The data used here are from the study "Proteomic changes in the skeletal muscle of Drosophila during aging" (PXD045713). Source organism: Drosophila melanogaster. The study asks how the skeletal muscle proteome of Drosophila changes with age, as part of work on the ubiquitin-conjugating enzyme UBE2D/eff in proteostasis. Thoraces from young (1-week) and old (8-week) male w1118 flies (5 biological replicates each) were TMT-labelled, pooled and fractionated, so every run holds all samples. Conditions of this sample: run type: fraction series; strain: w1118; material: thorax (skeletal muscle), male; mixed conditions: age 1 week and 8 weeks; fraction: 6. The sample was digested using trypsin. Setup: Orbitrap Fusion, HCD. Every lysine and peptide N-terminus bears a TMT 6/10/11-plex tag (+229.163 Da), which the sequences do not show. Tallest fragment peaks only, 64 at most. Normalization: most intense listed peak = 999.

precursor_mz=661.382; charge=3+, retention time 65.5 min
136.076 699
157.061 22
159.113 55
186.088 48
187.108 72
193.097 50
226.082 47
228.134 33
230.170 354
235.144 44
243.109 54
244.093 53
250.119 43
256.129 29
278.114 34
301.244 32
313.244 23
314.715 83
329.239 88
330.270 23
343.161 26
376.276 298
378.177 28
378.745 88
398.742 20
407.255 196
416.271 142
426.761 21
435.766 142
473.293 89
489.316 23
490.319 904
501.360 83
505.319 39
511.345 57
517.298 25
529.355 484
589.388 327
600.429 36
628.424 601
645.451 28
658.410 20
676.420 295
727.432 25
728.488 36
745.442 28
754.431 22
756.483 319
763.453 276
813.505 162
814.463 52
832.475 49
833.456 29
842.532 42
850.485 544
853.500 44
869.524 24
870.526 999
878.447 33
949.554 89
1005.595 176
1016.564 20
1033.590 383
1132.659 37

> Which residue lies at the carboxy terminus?
The residue is lysine (K).

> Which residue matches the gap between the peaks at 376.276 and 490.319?
Spacing 114.043 -> asparagine (N), residue mass 114.043.

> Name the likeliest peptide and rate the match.
1) VSIVQGGYVSSSVNK (0.99)

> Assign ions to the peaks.
136.076	immonium Y
159.113	VS-CO internal
186.088	QG internal
187.108	VS internal
228.134	VQ internal
230.170	tag ion
243.109	QGG internal
278.114	GGY internal
301.244	a1
329.239	b1
376.276	y1
416.271	b2
473.293	y2-NH3
490.319	y2
501.360	a3
511.345	b3-H2O
529.355	b3
589.388	y3
600.429	a4
628.424	b4
658.410	y4-H2O
676.420	y4
728.488	a5
745.442	y5-H2O
756.483	b5
763.453	y5
813.505	b6
832.475	y6-H2O
833.456	y6-NH3
842.532	a7
850.485	y6
853.500	b7-NH3
870.526	b7
949.554	y7
1005.595	a8
1016.564	b8-NH3
1033.590	b8
1132.659	b9